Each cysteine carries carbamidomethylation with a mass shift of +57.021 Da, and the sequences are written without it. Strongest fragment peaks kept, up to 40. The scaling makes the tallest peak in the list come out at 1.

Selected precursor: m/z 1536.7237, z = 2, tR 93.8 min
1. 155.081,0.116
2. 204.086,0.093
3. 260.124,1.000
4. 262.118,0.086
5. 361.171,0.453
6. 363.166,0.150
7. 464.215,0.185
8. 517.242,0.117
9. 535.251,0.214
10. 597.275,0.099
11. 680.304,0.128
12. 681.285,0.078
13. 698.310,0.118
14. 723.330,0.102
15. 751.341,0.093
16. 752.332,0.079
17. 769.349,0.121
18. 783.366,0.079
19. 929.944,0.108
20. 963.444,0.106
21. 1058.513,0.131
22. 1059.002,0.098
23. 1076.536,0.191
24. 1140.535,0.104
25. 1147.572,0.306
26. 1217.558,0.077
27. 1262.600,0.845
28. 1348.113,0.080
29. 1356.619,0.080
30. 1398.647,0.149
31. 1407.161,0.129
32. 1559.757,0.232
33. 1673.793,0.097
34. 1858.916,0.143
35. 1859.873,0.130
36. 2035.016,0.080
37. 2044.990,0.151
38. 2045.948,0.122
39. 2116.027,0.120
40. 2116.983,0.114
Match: GPIENLSDHLADPTVNNAWAYATNFTPGS
Confidence: high, 90%
Alternatives: n/a
PTMs: none | Chemical formula: C136H198N36O46 | Precursor mass error: +2.2 ppm | Bond coverage: 13 of 28 | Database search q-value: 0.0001 | Protein: Chlorophyll a-b binding protein, chloroplastic (AXG93_1527s1190, A0A176WAU9) | Protein positions: 235-263 | Species: Marchantia polymorpha | Neutral mass: 3071.433 Da | Residues whose order the peaks leave open: G1-P2, I3-H9, P13-V15, N17-A18, Y21-A22, T23-F25, P27-S29
Ion assignments:
1. 155.081,0.116 b2
2. 204.086,0.093 ?
3. 260.124,1.000 y3
4. 262.118,0.086 internal-NF
5. 361.171,0.453 y4
6. 363.166,0.150 internal-TNF
7. 464.215,0.185 internal-TNFT
8. 517.242,0.117 ?
9. 535.251,0.214 ?
10. 597.275,0.099 ?
11. 680.304,0.128 ?
12. 681.285,0.078 ?
13. 698.310,0.118 ?
14. 723.330,0.102 y7
15. 751.341,0.093 ?
16. 752.332,0.079 ?
17. 769.349,0.121 ?
18. 783.366,0.079 ?
19. 929.944,0.108 b18^2
20. 963.444,0.106 b9
21. 1058.513,0.131 b20^2
22. 1059.002,0.098 ?
23. 1076.536,0.191 b10
24. 1140.535,0.104 ?
25. 1147.572,0.306 b11
26. 1217.558,0.077 b23-17^2
27. 1262.600,0.845 b12
28. 1348.113,0.080 b25-17^2
29. 1356.619,0.080 b25^2
30. 1398.647,0.149 b26-17^2
31. 1407.161,0.129 b26^2
32. 1559.757,0.232 b15
33. 1673.793,0.097 b16
34. 1858.916,0.143 b18
35. 1859.873,0.130 ?
36. 2035.016,0.080 ?
37. 2044.990,0.151 b19
38. 2045.948,0.122 ?
39. 2116.027,0.120 b20
40. 2116.983,0.114 ?

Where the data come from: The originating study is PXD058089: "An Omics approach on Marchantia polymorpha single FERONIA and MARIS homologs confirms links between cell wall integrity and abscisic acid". The sample was taken from Marchantia polymorpha. The sample: run type: fraction series; material: thallus with rhizoids; pooled conditions: Tak-1, Tak-2, Mpfer-1, Mpmri-1; extract: strong cation exchange fractionation; fraction: SCX fraction 8. Digestion protease: trypsin. Data were collected with HCD fragmentation on Q Exactive Plus.